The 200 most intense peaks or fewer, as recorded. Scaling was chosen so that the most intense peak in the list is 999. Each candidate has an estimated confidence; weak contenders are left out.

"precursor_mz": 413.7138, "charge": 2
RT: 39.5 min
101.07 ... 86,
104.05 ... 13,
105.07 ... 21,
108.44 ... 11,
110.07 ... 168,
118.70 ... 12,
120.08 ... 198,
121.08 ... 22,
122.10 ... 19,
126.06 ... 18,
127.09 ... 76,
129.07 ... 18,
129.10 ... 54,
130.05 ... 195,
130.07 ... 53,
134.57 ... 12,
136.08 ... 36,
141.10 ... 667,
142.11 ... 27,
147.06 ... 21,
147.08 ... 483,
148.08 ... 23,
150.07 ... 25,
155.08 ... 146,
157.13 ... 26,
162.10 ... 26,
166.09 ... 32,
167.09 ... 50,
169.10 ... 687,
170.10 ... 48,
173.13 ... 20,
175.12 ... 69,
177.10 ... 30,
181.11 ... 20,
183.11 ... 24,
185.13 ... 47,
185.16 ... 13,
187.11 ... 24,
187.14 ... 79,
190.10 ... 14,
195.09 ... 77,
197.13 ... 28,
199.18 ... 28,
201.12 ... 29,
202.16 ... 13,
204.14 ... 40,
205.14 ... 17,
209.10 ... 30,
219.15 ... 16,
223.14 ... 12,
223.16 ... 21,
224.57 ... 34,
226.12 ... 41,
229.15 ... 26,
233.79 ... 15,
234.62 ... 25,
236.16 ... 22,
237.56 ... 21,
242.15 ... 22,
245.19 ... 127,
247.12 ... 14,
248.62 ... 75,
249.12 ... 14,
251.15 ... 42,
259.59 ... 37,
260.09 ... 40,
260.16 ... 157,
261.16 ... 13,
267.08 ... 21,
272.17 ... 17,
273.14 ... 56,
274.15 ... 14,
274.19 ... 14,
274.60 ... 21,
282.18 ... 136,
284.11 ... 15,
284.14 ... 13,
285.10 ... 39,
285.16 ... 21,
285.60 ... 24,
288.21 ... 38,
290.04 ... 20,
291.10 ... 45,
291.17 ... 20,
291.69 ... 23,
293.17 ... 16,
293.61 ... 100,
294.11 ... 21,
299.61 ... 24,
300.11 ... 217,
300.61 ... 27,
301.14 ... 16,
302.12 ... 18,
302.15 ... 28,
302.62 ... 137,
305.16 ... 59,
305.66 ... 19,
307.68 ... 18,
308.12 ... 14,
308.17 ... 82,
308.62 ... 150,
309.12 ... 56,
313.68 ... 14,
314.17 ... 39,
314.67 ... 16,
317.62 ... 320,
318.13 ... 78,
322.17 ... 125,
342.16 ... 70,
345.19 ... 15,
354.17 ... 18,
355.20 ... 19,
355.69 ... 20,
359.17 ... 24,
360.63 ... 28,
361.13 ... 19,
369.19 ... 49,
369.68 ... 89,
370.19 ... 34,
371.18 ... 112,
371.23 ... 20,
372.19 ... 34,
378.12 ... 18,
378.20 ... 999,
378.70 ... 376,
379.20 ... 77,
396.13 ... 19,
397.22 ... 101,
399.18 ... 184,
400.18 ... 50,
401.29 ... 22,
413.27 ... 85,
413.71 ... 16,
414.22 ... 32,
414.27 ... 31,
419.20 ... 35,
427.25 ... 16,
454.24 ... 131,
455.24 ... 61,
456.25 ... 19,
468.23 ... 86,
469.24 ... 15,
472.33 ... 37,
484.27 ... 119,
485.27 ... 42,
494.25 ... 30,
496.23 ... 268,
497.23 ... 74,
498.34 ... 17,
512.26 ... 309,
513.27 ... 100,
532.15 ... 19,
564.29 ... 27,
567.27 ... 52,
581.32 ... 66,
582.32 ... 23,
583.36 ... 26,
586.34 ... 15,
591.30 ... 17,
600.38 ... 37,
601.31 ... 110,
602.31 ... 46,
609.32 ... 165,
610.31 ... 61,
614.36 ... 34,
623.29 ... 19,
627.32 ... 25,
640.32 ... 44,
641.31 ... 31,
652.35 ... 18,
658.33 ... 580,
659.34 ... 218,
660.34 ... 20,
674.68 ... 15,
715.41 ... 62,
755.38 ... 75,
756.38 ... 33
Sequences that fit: {"APGFGHLQ": "99%"}
Molecular formula: C38H55N11O10
Explained intensity: 58%
Protein match: NADH dehydrogenase [ubiquinone] iron-sulfur protein 2 (AXG93_3036s1170, A0A176W783)
Protein positions: 431-438
Observed mass: 825.413 Da
Ion assignments: 147.08 y1 +Q; 260.16 y2 +L; 397.22 y3 +H; 454.24 y4 +G; 601.31 y5 +F; 658.33 y6 +G; 755.38 y7 +P; 378.20 y7²⁺; 169.10 b2 +AP; 226.12 b3 +G; 567.27 b6 +FGH; 284.14 b6²⁺; 129.07 y1-H2O; 130.05 y1-NH3; 242.15 y2-H2O; 641.31 y6-NH3; 369.68 y7-NH3²⁺; 141.10 a2; 413.71 precursor²⁺; 127.09 internal-PG-CO; 155.08 internal-PG; 167.09 internal-GH-CO; 195.09 internal-GH; 223.16 internal-HL-CO; 251.15 internal-HL; 302.15 internal-PGF; 308.17 internal-GHL; 342.16 internal-FGH; 359.17 internal-PGFG; 399.18 internal-GFGH; 455.24 internal-FGHL; 496.23 internal-PGFGH; 609.32 internal-PGFGHL; 101.07 Imm-Q; 110.07 Imm-H; 120.08 Imm-F; 121.08 Imm-F+i; 142.11 a2+i; 148.08 y1+i; 170.10 b2+i; 261.16 y2+i; 370.19 y7-NH3²⁺+i; 378.70 y7²⁺+i; 379.20 y7²⁺+2i; 400.18 internal-GFGH+i; 456.25 internal-FGHL+i; 602.31 y5+i; 610.31 internal-PGFGHL+i; 659.34 y6+i; 660.34 y6+2i; 756.38 y7+i

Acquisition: The biological material was derived from Marchantia polymorpha. Streptavidin or Myc-Trap pulldown, on-bead trypsin digestion, stage-tip desalting; nanoLC C18 (EASY-nLC) coupled to Q Exactive (Plus), DDA Top10/Top15 HCD. Proteins were subjected to digestion with trypsin. Instrument = Q Exactive; fragmentation = HCD.